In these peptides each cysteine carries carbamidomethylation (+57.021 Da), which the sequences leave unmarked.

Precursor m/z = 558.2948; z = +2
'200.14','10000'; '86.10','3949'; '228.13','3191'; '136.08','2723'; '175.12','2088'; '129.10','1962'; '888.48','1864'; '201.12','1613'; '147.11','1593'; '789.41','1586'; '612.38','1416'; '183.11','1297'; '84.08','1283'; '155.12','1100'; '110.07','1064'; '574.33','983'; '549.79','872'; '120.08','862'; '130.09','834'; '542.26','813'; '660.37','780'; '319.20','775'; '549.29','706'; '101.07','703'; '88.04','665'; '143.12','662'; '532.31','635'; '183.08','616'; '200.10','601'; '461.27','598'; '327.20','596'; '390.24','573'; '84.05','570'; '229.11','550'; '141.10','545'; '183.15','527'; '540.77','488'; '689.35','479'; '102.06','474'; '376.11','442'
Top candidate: no confident match
Precursor neutral mass: 1114.575 Da

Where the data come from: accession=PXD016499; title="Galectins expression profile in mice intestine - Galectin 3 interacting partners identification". Sample origin: Mus musculus. Sample conditions: strain: C57BL/6; material: jejunum enterocytes. The protease here was trypsin. Fragmentation was done with HCD.